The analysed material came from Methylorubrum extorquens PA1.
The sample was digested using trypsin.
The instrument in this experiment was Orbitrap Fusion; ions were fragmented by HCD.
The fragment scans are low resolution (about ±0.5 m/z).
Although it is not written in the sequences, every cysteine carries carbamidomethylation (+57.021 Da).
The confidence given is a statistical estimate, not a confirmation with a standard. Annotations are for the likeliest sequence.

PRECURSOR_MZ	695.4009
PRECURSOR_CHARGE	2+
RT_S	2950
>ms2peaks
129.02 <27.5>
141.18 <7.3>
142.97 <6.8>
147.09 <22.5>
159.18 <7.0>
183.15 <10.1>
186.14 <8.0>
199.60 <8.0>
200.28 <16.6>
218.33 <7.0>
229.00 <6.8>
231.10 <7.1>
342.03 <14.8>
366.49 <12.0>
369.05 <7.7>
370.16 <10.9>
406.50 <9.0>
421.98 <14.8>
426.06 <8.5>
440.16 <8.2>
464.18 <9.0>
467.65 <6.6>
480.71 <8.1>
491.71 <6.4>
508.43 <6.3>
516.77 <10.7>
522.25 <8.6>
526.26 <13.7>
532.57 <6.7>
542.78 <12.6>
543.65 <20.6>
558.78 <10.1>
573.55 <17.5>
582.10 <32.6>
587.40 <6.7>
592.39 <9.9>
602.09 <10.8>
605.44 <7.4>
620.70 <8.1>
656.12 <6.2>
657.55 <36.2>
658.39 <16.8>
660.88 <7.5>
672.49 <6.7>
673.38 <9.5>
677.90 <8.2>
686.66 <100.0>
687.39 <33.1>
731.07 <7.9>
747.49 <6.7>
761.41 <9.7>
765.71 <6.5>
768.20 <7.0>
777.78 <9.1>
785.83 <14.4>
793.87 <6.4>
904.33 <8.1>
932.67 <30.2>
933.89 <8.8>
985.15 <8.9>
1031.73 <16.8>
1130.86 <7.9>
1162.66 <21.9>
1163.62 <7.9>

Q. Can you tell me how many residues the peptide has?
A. Length: 12 residues.

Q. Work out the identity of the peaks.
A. y1 +K = 147.09; y6 = 657.55; y7 +K = 785.83; y8 +F = 932.67; y10 +MV = 1162.66; y10²⁺ = 582.10; b5 = 605.44; b10 = 1130.86; b4-H2O = 440.16; b5-H2O = 587.40; a2 = 200.28; y9 or b9 = 1031.73; prec-H2O²⁺ = 686.66; y6 iso1 = 658.39; y10 iso1 = 1163.62

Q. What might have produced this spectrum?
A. QVMVFKPSNVLK
Estimated confidence: almost certain, 99%

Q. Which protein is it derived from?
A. Integration host factor subunit alpha (ihfA, A9W4E5), residues 80 to 91.

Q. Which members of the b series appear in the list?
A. b5 and b10.